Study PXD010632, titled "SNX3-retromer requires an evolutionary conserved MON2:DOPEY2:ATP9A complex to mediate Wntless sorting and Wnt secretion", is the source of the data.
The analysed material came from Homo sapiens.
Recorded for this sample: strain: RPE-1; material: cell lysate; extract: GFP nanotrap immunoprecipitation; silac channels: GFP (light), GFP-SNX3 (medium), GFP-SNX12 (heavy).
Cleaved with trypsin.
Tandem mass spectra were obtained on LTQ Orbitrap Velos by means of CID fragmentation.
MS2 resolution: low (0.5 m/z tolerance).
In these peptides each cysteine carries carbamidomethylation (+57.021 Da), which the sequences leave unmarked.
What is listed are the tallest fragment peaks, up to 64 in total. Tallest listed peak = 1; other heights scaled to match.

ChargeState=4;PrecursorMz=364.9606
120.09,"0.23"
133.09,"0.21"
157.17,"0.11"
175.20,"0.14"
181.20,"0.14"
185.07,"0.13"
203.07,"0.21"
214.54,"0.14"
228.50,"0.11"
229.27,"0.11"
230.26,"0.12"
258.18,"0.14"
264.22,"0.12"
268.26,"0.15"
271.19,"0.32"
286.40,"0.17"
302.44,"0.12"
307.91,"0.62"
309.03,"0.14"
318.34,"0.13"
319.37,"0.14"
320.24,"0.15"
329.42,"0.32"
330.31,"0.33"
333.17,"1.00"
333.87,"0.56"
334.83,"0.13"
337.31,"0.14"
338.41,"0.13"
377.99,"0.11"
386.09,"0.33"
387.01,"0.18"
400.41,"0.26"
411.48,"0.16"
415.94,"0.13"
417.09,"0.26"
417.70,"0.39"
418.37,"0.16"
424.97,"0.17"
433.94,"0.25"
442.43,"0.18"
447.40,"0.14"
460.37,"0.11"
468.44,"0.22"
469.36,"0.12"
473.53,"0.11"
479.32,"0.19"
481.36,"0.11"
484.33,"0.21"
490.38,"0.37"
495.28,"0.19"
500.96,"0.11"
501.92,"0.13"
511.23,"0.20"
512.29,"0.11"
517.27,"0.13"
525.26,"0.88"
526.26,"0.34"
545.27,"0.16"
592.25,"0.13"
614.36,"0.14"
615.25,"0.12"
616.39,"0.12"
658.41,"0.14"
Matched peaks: y2 at 264.22, y4 at 511.23, y5 at 658.41, y6++ at 386.09, b7++ at 400.41, imm F at 120.09
Leading candidate: GK[+4.0251]EHDDIFDK[+4.0251]LK[+4.0251] [0.95]
Elemental formula: C64H89[2H]12N17O21 | Explained intensity: 9% | Backbone bonds with an ion: 4 of 11 | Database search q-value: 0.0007 | Source protein: Dynamin-like GTPase OPA1, mitochondrial (OPA1, O60313) | Protein positions: 690-701 | Species: Homo sapiens